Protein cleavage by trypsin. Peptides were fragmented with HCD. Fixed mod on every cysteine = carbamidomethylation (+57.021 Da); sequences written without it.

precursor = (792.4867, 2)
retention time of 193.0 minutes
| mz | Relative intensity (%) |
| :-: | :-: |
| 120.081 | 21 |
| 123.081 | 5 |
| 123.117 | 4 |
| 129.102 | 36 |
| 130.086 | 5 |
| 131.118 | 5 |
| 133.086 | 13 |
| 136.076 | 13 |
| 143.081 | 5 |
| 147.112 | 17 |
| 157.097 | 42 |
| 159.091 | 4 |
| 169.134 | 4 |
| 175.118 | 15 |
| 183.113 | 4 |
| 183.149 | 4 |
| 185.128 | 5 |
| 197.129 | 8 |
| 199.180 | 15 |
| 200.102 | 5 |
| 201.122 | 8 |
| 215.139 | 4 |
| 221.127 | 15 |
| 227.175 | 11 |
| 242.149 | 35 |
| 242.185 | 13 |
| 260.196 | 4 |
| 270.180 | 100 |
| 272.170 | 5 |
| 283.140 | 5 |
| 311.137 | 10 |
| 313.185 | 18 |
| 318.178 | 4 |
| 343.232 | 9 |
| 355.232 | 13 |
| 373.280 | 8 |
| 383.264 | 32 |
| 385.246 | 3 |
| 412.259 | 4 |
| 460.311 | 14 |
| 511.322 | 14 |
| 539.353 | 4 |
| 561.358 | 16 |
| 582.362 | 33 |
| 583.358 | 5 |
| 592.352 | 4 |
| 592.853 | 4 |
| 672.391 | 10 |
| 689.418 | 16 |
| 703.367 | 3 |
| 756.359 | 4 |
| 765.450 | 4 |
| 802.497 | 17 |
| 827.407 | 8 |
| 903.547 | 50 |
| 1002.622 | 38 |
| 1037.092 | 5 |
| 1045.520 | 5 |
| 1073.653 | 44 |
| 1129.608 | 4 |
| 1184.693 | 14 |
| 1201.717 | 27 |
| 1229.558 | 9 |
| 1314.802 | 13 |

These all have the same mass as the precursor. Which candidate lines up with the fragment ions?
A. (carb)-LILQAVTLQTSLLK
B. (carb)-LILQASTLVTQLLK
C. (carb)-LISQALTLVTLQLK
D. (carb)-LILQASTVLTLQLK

(carb)-LILQAVTLQTSLLK, choice A. The b and y ion matches total 17 for A, 12 for B, 5 for C and 11 for D.

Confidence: 0.99
Fragment ions: 129.102 is a1; 130.086 is y1-NH3; 147.112 is y1; 157.097 is b1; 183.113 is VT-H2O internal; 197.129 is TL-H2O internal; 199.180 is IL-CO internal; 200.102 is QA internal; 201.122 is VT internal; 215.139 is TL internal; 227.175 is IL internal; 242.149 is LQ internal; 242.185 is a2; 260.196 is y2; 270.180 is b2; 313.185 is LQA internal; 355.232 is ILQ internal; 373.280 is y3; 383.264 is b3; 385.246 is AVTL internal; 460.311 is y4; 511.322 is b4; 561.358 is y5; 582.362 is b5; 592.352 is y11-H2O 2+; 592.853 is y11-H2O 2+ isotope; 672.391 is y6-NH3; 689.418 is y6; 765.450 is b7-NH3; 802.497 is y7; 903.547 is y8; 1002.622 is y9; 1073.653 is y10; 1184.693 is y11-NH3; 1201.717 is y11; 1314.802 is y12